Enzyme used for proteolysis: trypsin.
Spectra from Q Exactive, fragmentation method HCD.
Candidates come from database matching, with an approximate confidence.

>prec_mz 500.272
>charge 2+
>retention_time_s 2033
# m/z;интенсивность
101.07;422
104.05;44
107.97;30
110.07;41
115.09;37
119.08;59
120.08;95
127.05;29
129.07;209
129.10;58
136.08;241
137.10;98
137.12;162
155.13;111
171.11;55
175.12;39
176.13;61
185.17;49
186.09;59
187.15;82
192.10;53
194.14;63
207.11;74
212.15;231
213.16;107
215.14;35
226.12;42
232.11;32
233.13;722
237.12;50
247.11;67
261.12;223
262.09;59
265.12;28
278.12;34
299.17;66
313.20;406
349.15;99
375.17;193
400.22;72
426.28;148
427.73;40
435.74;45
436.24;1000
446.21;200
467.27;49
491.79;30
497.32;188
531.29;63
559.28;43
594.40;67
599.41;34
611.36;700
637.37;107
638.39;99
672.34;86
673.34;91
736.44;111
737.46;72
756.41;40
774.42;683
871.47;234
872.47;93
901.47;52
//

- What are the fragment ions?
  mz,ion
101.07,a2+
129.07,b2+
136.08,immonium Y
137.12,y1-H2O+
155.13,y1+
186.09,int(NA)
187.15,int(LT-CO)
194.14,y2-H2O+
212.15,y2+
215.14,int(LT)
226.12,b3+
233.13,int(PY-CO)
261.12,int(PY)
278.12,int(YN)
299.17,int(NAL)
313.20,y3+
349.15,int(YNA)
375.17,int(PYN)
400.22,int(NALT)
426.28,y4+
427.73,y8-NH3++
436.24,y8++
446.21,int(APYN)
497.32,y5+
559.28,int(PYNAL)
611.36,y6+
756.41,y7-H2O+
774.42,y7+
871.47,y8+

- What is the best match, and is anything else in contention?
  * GAPYNALTGK(+8): confident

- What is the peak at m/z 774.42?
  The ion at m/z 774.42 is y7+, corresponding to the last 7 residues (YNALTGK), charge 1+.

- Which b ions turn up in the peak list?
  b2 and b3.

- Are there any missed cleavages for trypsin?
  Missed cleavages: none.

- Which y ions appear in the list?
  y1, y2, y3, y4, y5, y6, y7 and y8.